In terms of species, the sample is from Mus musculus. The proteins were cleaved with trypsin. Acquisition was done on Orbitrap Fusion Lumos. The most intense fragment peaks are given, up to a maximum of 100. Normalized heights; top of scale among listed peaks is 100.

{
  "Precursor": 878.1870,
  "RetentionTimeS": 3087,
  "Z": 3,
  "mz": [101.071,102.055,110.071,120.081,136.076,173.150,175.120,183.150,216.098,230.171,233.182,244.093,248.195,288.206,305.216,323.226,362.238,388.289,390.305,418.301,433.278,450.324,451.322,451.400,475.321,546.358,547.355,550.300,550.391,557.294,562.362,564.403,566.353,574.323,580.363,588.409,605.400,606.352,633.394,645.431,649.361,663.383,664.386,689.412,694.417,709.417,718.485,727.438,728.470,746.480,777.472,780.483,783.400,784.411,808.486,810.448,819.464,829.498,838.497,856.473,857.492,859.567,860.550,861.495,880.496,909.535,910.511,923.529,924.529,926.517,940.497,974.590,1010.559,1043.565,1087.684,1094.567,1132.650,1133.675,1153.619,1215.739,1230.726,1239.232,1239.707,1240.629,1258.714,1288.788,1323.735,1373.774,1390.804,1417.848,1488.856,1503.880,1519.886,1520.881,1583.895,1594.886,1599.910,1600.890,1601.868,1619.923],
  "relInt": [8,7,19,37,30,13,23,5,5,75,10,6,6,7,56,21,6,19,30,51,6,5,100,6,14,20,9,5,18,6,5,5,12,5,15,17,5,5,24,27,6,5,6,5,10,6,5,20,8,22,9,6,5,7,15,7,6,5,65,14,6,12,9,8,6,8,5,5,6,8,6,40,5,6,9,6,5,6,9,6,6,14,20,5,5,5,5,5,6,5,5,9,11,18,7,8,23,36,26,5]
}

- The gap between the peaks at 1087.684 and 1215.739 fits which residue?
  The residue matching the gap of 128.055 is glutamine (Q), residue mass 128.059.

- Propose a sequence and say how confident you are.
  (tmtpro)-IQSLLDIQEK(tmtpro)EFEK(tmtpro) (confidence 99%)

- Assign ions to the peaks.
  imm. Q = 101.071, imm. E = 102.055, imm. F = 120.081, tag ion = 305.216, a1 = 390.305, b1 = 418.301, y1 = 451.322, b2 = 546.358, y2-H2O = 562.362, y2 = 580.363, a3 = 605.400, b3 = 633.394, y6^2+ = 709.417, a4 = 718.485, y3 = 727.438, b4-H2O = 728.470, b4 = 746.480, int. QEK(tmtpro)E = 819.464, y4 = 856.473, b5 = 859.567, b6 = 974.590, b7 = 1087.684, b8 = 1215.739, y5 = 1288.788